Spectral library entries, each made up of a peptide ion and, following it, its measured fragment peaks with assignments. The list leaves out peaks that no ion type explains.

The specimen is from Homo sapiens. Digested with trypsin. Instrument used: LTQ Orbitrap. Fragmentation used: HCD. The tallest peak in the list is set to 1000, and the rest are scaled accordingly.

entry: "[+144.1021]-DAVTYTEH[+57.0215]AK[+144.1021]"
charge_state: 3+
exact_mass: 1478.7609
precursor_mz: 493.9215
mz: [136.076, 145.108, 260.136, 278.670, 291.215, 331.173, 334.186, 343.191, 362.252, 384.710, 393.715, 402.247, 412.230, 430.242, 466.241, 475.247, 487.924, 513.280, 516.765, 525.771, 531.291, 556.333, 559.766, 575.306, 601.818, 610.824, 667.365, 685.376, 786.424, 949.486, 1050.534]
int: [125, 260, 304, 252, 679, 204, 277, 147, 568, 262, 508, 407, 94, 285, 204, 258, 1000, 513, 158, 392, 75, 385, 83, 126, 82, 216, 100, 320, 274, 70, 74]
label: ["imm. Y", "cleaved tag", "b1", "y3++", "y1", "b2", "y4-H2O++", "y4++", "y2", "y5-H2O++", "y5++", "a3", "b3-H2O", "b3", "y6-H2O++", "y6++", "precursor-H2O+++", "b4-H2O", "y7-H2O++", "y7++", "b4", "y3", "b8++", "y8++", "y9-H2O++", "y9++", "y4-H2O", "y4", "y5", "y6", "y7"]
Estimated confidence: 90%

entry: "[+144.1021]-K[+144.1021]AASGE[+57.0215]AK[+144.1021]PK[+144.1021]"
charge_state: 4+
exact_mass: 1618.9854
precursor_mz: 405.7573
mz: [209.155, 280.196, 291.216, 366.256, 370.259, 388.269, 401.252, 401.501, 411.584, 445.254, 487.799, 531.316, 566.832, 602.354, 703.437]
int: [52, 66, 655, 85, 188, 1000, 73, 81, 76, 115, 168, 196, 55, 70, 61]
label: ["b1++", "b3++", "y1", "y4++", "y2-H2O", "y2", "precursor-H2O++++", "precursor-NH3++++", "b8+++", "b6++", "y6++", "y7++", "y8++", "y9++", "b5"]
Estimated confidence: 90%

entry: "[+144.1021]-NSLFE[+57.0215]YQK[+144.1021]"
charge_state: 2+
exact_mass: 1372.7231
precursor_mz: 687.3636
mz: [120.081, 136.076, 145.109, 231.157, 259.152, 274.188, 291.215, 318.190, 328.173, 346.184, 401.262, 402.246, 419.273, 431.273, 441.257, 442.237, 459.268, 578.342, 582.336, 606.336, 678.362, 678.858, 768.400, 792.401, 915.469]
int: [102, 89, 326, 38, 124, 38, 1000, 51, 79, 155, 234, 514, 115, 215, 195, 34, 170, 86, 389, 179, 75, 103, 133, 104, 73]
label: ["imm. F", "imm. Y", "cleaved tag", "a1", "b1", "y1-NH3", "y1", "a2", "b2-H2O", "b2", "y2-H2O", "y2-NH3", "y2", "a3", "b3-H2O", "b3-NH3", "b3", "a4", "y3", "b4", "precursor-H2O++", "precursor-NH3++", "y4", "b5", "y5"]
Estimated confidence: 90%

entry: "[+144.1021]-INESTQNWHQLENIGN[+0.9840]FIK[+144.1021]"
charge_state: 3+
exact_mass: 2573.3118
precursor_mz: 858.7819
mz: [110.071, 120.081, 159.091, 230.202, 258.196, 291.217, 324.145, 372.239, 404.301, 473.286, 501.282, 551.370, 570.307, 588.317, 627.806, 666.396, 671.354, 691.832, 723.419, 729.394, 748.375, 799.401, 931.462]
int: [207, 211, 102, 41, 49, 1000, 55, 94, 412, 70, 169, 716, 57, 41, 49, 122, 50, 148, 220, 51, 39, 36, 41]
label: ["imm. H", "imm. F", "imm. W", "a1", "b1", "y1", "int(WH)", "b2", "y2", "a3", "b3", "y3", "b4-H2O", "b4", "b9++", "y4", "b5-H2O", "b10++", "y5", "y11++", "b11++", "b6-H2O", "b7"]
Estimated confidence: 99%